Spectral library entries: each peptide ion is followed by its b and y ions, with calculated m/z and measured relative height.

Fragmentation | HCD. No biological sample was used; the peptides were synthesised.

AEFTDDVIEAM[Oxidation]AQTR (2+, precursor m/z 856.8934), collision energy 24
  [175.119 64] (y1)
  [201.087 228] (b2)
  [276.167 147] (y2)
  [348.155 163] (b3)
  [404.225 110] (y3)
  [449.203 128] (b4)
  [468.234 6] (y8^2)
  [475.262 220] (y4)
  [564.230 93] (b5)
  [575.282 6] (y10^2)
  [622.298 239] (y5)
  [632.796 7] (y11^2)
  [679.257 196] (b6)
  [683.319 53] (y12^2)
  [693.335 478] (y6)
  [756.854 225] (y13^2)
  [778.325 374] (b7)
  [821.375 22] (y14^2)
  [822.377 952] (y7)
  [891.409 188] (b8)
  [935.461 1000] (y8)
  [1020.452 86] (b9)
  [1034.530 175] (y9)
  [1091.489 43] (b10)
  [1149.557 166] (y10)
  [1238.525 31] (b11)
  [1264.584 200] (y11)
  [1309.562 17] (b12)
  [1365.631 144] (y12)
  [1437.620 17] (b13)
  [1512.700 37] (y13)
  [1538.668 8] (b14)

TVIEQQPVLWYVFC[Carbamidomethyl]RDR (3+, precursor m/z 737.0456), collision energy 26
  [175.119 63] (y1)
  [201.123 532] (b2)
  [290.146 4] (y2)
  [314.207 98] (b3)
  [426.711 3] (y6^2)
  [443.250 52] (b4)
  [508.243 13] (y7^2)
  [571.309 19] (b5)
  [601.282 25] (y8^2)
  [657.824 29] (y9^2)
  [699.367 19] (b6)
  [707.358 16] (y10^2)
  [755.885 725] (y11^2)
  [819.914 351] (y12^2)
  [852.414 3] (y6)
  [883.943 537] (y13^2)
  [948.465 768] (y14^2)
  [1005.007 1000] (y15^2)
  [1015.478 3] (y7)
  [1054.541 9] (y16^2)
  [1201.557 2] (y8)

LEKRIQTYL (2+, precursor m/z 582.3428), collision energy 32
  [132.102 363] (y1)
  [243.134 441] (b2)
  [295.165 719] (y2)
  [384.740 129] (b6^2)
  [435.264 359] (b7^2)
  [461.279 632] (y7^2)
  [516.795 655] (b8^2)
  [525.801 492] (y8^2)
  [527.330 253] (b4)
  [640.414 219] (b5)
  [768.473 1000] (b6)
  [793.457 281] (y6)
  [869.520 717] (b7)
  [921.552 970] (y7)
  [1032.584 376] (b8)
  [1050.594 453] (y8)

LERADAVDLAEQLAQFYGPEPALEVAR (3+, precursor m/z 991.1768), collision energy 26
  [175.119 51] (y1)
  [243.134 9] (b2)
  [246.156 89] (y2)
  [345.224 103] (y3)
  [378.224 119] (y7^2)
  [399.235 27] (b3)
  [435.719 29] (b8^2)
  [470.272 20] (b4)
  [474.267 94] (y4)
  [491.272 216] (y9^2)
  [492.261 84] (b9^2)
  [519.783 109] (y10^2)
  [527.780 120] (b10^2)
  [585.299 65] (b5)
  [587.351 54] (y5)
  [592.301 187] (b11^2)
  [601.314 164] (y11^2)
  [656.331 429] (b12^2)
  [656.336 429] (b6)
  [658.388 23] (y6)
  [674.848 70] (y12^2)
  [712.873 281] (b13^2)
  [738.878 34] (y13^2)
  [748.391 132] (b14^2)
  [755.441 545] (y7)
  [774.396 13] (y14^2)
  [812.420 142] (b15^2)
  [830.938 9] (y15^2)
  [870.432 153] (b8)
  [884.484 40] (y8)
  [885.955 242] (b16^2)
  [894.968 11] (y16^2)
  [959.489 10] (y17^2)
  [967.486 33] (b17^2)
  [981.536 614] (y9)
  [983.516 168] (b9)
  [995.997 26] (b18^2)
  [1038.558 1000] (y10)
  [1054.553 150] (b10)
  [1109.045 8] (b20^2)
  [1109.063 8] (y20^2)
  [1183.595 130] (b11)
  [1201.621 575] (y11)
  [1311.654 113] (b12)
  [1348.690 217] (y12)
  [1424.738 71] (b13)
  [1476.748 99] (y13)
  [1495.775 84] (b14)
  [1547.785 66] (y14)
  [1623.834 37] (b15)
  [1660.869 16] (y15)
  [1770.902 21] (b16)
  [1933.965 7] (b17)
  [1990.987 10] (b18)

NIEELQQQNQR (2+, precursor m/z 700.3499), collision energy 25
  [175.119 189] (y1)
  [228.134 1000] (b2)
  [303.178 194] (y2)
  [337.172 4] (y5^2)
  [357.177 481] (b3)
  [401.202 48] (y6^2)
  [417.220 480] (y3)
  [457.744 74] (y7^2)
  [486.219 645] (b4)
  [522.265 22] (y8^2)
  [545.279 477] (y4)
  [586.786 238] (y9^2)
  [599.304 251] (b5)
  [643.328 57] (y10^2)
  [673.338 688] (y5)
  [727.362 111] (b6)
  [801.396 660] (y6)
  [855.421 68] (b7)
  [914.480 374] (y7)
  [983.479 50] (b8)
  [1043.523 393] (y8)
  [1097.522 19] (b9)
  [1172.565 649] (y9)
  [1225.581 20] (b10)
  [1285.650 2] (y10)

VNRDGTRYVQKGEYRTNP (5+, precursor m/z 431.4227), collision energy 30
  [116.071 683] (y1)
  [397.207 28] (b10^3)
  [400.212 58] (b7^2)
  [458.913 57] (b12^3)
  [481.744 596] (b8^2)
  [482.746 110] (y8^2)
  [485.247 172] (b4)
  [487.262 47] (y4)
  [531.278 369] (b9^2)
  [546.775 94] (y9^2)
  [556.953 87] (y14^3)
  [595.296 473] (y15^3)
  [595.307 473] (b10^2)
  [596.309 77] (y10^2)
  [647.329 1000] (y16^3)
  [650.326 204] (y5)
  [659.355 199] (b11^2)
  [779.368 105] (y6)
  [836.390 314] (y7)

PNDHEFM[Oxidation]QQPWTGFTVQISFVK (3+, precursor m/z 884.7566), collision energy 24
  [147.113 139] (y1)
  [246.181 59] (y2)
  [393.250 64] (y3)
  [480.282 232] (y4)
  [508.201 178] (b8^2)
  [572.230 1000] (b9^2)
  [593.366 67] (y5)
  [620.756 87] (b10^2)
  [713.796 305] (b11^2)
  [721.424 207] (y6)
  [740.300 75] (b6)
  [755.409 686] (y13^2)
  [764.320 401] (b12^2)
  [820.493 203] (y7)
  [887.335 171] (b7)
  [921.540 354] (y8)
  [1015.394 219] (b8)
  [1068.609 206] (y9)
  [1125.630 934] (y10)
  [1143.452 983] (b9)
  [1226.678 732] (y11)
  [1412.757 65] (y12)
  [1509.810 633] (y13)